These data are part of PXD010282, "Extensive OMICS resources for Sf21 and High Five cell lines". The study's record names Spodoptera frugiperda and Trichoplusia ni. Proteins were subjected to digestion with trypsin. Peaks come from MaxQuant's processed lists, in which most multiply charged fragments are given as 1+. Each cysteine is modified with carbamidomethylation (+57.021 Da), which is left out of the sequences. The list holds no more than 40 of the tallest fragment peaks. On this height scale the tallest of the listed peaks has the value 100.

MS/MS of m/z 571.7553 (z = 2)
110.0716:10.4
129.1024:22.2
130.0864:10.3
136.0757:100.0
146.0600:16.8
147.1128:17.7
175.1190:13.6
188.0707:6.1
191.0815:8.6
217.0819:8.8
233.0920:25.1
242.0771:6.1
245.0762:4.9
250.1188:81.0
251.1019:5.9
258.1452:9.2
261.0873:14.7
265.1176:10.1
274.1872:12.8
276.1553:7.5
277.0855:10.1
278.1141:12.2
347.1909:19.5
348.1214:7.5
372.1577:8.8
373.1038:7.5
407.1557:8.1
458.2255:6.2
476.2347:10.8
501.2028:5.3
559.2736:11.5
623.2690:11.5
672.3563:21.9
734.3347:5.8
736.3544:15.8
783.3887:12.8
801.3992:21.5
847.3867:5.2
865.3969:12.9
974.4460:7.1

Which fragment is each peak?
y1: 147.1128
y2: 276.1553
y3: 347.1909
y4: 476.2347
y5: 623.2690
y6: 736.3544
y7: 865.3969
b2: 278.1141
b3: 407.1557
y1-H2O: 129.1024
y1-NH3: 130.0864
y2-H2O: 258.1452
y4-H2O: 458.2255
y5-CH4SO: 559.2736
y6-CH4SO: 672.3563
y7-CH4SO: 801.3992
y7-H2O: 847.3867
b2-NH3: 261.0873
a2: 250.1188
int(M(ox)E): 277.0855
int(M(ox)EA): 348.1214
imm(Y): 136.0757

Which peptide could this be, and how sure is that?
NYELM(ox)EAEK, probability 99%

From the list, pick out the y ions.
y1, y2, y3, y4, y5, y6 and y7.

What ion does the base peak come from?
The peak at m/z 136.0757 is imm(Y): the immonium ion of tyrosine.

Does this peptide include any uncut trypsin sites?
No missed sites.

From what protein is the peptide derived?
Erlin-2 (LOC118271653, A0A2H1WGN6, Spodoptera frugiperda), residues 182 to 190 (not unique: other genes encoding it, 1).